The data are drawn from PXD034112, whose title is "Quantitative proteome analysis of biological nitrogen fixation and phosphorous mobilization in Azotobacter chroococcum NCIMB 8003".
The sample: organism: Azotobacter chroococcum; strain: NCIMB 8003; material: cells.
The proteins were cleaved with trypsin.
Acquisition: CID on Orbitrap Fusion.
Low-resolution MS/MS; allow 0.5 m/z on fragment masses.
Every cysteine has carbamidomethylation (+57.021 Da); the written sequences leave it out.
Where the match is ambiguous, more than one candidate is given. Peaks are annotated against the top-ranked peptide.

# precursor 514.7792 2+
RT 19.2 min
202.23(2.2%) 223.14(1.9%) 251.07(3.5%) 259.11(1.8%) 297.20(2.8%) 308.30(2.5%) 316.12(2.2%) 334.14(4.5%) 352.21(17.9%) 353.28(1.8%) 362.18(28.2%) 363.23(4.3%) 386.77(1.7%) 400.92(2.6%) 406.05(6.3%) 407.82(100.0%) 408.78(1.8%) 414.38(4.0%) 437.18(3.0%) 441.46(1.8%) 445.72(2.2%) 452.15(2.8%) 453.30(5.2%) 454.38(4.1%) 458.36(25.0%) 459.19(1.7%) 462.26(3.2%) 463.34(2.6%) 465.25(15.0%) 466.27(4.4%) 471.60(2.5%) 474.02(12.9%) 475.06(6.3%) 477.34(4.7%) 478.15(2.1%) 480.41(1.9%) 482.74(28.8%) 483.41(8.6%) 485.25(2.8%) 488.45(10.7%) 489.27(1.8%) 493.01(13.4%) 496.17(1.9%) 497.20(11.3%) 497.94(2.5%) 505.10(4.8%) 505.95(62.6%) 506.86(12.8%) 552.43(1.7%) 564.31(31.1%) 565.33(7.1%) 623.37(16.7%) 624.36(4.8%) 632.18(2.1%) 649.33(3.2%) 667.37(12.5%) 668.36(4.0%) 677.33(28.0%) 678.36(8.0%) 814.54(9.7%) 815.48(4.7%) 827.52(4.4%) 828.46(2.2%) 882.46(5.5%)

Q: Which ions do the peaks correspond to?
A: [(362.18, "y4"), (477.34, "y5"), (564.31, "y6"), (677.33, "y7"), (814.54, "y8"), (407.82, "y8++"), (458.36, "y9++"), (352.21, "b3"), (465.25, "b4"), (667.37, "b6"), (882.46, "b9"), (649.33, "b6-H2O"), (505.95, "parent-H2O++"), (353.28, "b3 isotope"), (363.23, "y4 isotope"), (466.27, "b4 isotope"), (565.33, "y6 isotope"), (668.36, "b6 isotope"), (678.36, "y7 isotope"), (815.48, "y8 isotope")]

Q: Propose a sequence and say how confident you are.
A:
1. ITHISDTGGK (confidence 0.99)

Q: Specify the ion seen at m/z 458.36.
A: The peak at m/z 458.36 is assigned to y9++, which represents the last 9 residues (THISDTGGK), charge 2+.

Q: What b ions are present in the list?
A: b3, b4, b6 and b9.

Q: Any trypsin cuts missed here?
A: It has none.